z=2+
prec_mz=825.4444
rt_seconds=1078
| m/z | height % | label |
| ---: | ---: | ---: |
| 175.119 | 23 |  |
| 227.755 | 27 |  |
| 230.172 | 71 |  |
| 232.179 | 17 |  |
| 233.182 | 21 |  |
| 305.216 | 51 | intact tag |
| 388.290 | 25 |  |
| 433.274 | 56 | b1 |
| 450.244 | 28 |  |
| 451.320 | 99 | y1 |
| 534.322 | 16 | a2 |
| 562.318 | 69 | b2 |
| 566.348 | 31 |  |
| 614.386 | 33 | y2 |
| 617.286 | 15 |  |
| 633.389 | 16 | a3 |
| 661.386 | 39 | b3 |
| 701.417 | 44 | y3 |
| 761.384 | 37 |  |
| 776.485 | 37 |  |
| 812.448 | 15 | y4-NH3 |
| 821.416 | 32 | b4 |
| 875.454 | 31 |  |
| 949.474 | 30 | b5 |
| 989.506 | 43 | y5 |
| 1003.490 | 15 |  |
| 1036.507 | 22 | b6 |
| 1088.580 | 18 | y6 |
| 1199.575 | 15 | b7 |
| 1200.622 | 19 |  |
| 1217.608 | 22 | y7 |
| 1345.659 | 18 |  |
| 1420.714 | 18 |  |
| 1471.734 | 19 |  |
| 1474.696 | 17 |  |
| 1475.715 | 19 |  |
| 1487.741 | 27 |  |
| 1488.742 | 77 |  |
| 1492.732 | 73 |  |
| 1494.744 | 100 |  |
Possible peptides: {"[+304.2071]-QEVC[+57.0215]QSYK[+304.2071]": "99%"}
Elemental formula: C59[13C]14H118N14[15N]4O22S
Theoretical neutral mass: 1648.8740 Da
Precursor error: +0.2 ppm
Explained intensity: 45%
Protein match: Annexin A6 (ANXA6, P08133)
Protein positions: 56-63
Residues the ladder does not order: none

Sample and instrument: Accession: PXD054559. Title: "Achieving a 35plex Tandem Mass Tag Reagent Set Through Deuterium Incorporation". The sample comes from Homo sapiens. Digested with trypsin. MS/MS fragmentation: HCD.